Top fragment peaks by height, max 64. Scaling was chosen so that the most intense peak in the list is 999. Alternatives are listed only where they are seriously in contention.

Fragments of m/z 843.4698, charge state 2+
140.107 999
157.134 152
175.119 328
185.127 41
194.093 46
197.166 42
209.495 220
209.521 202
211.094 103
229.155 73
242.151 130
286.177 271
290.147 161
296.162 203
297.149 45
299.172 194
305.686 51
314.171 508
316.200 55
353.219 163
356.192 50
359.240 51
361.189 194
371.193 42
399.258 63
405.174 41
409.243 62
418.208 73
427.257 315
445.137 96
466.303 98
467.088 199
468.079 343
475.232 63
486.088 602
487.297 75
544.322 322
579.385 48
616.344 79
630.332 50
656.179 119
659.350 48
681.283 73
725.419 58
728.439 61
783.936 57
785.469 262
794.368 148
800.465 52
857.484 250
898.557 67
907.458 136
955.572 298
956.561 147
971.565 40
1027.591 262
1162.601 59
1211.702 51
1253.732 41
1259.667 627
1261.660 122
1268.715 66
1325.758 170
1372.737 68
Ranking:
- K[+56.0262]EIPAK[+56.0262]IIFEDDR (0.75)
- [+56.0262]-KEIPAK[+56.0262]IIFEDDR (0.15)
Protein match: Adenosine 5'-monophosphoramidase HINT1 (HINT1, P49773); Protein positions: 25-37; Measured neutral mass: 1684.925 Da
Assigned peaks (first sequence): 1259.667: y10 | 314.171: b2 | 175.119: y1 | 427.257: b3 | 286.177: a2 | 296.162: b2-18 | 353.219: int(PAK[+56.0262]) | 290.147: y2 | 157.134: a1 | 794.368: y6 | 907.458: y7 | 466.303: int(IPAK[+56.0262]) | 681.283: y5 | 1372.737: y11 | 399.258: a3 | 409.243: b3-18 | 1162.601: y9 | 630.332: y10(2+) | 579.385: int(PAK[+56.0262]II) | 297.149: b2-17 | 405.174: y3

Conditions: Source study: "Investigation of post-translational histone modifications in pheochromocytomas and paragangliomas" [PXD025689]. Sample organism: Homo sapiens. Recorded for this sample: extract: histone enrichment, propionylation and phenyl isocyanate derivatisation. Proteins were digested with trypsin. Data acquired on Q Exactive HF.